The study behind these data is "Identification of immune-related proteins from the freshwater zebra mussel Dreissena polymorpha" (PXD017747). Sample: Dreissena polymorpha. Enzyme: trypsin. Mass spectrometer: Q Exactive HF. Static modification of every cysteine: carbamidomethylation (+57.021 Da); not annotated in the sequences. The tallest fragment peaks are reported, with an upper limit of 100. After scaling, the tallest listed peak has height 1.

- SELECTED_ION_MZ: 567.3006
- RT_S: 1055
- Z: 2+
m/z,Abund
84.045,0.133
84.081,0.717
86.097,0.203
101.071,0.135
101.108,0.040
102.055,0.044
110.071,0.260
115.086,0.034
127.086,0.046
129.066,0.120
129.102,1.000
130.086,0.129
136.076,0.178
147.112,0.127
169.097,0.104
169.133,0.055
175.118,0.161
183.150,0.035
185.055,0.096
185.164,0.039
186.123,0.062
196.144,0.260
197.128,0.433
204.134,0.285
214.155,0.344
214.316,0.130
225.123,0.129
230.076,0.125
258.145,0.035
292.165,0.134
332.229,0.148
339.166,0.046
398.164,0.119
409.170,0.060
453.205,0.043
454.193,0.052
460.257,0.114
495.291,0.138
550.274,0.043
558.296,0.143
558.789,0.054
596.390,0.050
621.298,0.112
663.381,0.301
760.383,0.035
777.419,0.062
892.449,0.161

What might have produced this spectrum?
QIDNPAYKGK
Conf.: confident, 99%

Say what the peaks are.
y1 (147.112), y2 (204.134), y3 (332.229), y4 (495.291), y6 (663.381), y7 (777.419), y8 (892.449), y1-H2O (129.102), y1-NH3 (130.086), y2-H2O (186.123), b2-NH3 (225.123), b3-H2O (339.166), b4-H2O (453.205), b4-NH3 (454.193), b6-H2O (621.298), a1 (101.071), a2 (214.155), precursor-H2O++ (558.296), precursor-NH3++ (558.789), internal DNPA (398.164), internal PAYK (460.257), immonium Q-NH3 (84.045), immonium K-NH3 (84.081), immonium L/I (86.097), immonium K (101.108), immonium Y (136.076)

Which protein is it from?
Calreticulin (DPMN_030533, A0A9D4RI67), residues 280 to 289.

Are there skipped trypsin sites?
The number of missed sites is 1: after K8.

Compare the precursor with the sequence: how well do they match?
The computed m/z is 567.3011; the error is therefore -0.9 ppm.

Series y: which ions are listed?
y1, y2, y3, y4, y6, y7 and y8.